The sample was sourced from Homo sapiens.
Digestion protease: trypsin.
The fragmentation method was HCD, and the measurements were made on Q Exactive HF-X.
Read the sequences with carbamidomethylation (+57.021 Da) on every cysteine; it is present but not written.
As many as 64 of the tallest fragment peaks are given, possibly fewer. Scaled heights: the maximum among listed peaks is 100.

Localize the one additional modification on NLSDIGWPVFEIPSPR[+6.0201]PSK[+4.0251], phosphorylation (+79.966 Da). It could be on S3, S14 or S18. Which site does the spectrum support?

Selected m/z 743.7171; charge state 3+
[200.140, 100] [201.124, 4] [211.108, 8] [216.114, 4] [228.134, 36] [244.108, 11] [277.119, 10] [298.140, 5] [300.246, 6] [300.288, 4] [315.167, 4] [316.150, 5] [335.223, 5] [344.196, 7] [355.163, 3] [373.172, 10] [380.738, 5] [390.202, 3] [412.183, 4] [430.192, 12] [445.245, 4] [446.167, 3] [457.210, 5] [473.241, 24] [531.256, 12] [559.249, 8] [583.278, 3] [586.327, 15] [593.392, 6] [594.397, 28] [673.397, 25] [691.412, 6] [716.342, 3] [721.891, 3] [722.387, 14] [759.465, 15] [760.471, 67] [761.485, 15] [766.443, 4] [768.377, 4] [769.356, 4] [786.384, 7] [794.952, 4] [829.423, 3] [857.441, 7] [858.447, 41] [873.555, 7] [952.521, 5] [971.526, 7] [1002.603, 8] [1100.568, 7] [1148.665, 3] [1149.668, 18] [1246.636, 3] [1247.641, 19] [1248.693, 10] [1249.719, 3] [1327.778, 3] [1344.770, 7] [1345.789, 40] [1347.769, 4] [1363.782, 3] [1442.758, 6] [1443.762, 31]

On the basis of y3 at 335.223 and y5 at 594.397, the site that fits is S14, not S18. A fit to y7 at 858.447, y10 at 1247.641 and y12 at 1443.762 is obtained with S14 and not with S3. Localized to S14: NLSDIGWPVFEIPS[+79.9663]PR[+6.0201]PSK[+4.0251].

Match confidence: 0.99
Marked peaks: 200.140 -> a2; 201.124 -> internal LS; 211.108 -> b2-NH3; 216.114 -> internal GW-CO; 228.134 -> b2; 244.108 -> internal GW; 277.119 -> internal FE; 298.140 -> b3-NH3; 315.167 -> b3; 316.150 -> internal LSD; 335.223 -> y3; 344.196 -> internal PVF; 373.172 -> internal SDIG; 380.738 -> y7-H3PO4²⁺; 390.202 -> internal FEI; 412.183 -> b4-H2O; 430.192 -> b4; 473.241 -> internal PVFE; 583.278 -> b6-NH3; 586.327 -> internal PVFEI; 594.397 -> y5; 673.397 -> y12-H3PO4²⁺; 722.387 -> y12²⁺; 760.471 -> y7-H3PO4; 766.443 -> y13-H3PO4²⁺; 769.356 -> b7-NH3; 786.384 -> b7; 794.952 -> y14-H3PO4²⁺; 858.447 -> y7; 873.555 -> y8-H3PO4; 952.521 -> y17-H3PO4²⁺; 971.526 -> y8; 1002.603 -> y9-H3PO4; 1100.568 -> y9; 1149.668 -> y10-H3PO4; 1247.641 -> y10; 1345.789 -> y12-H3PO4; 1443.762 -> y12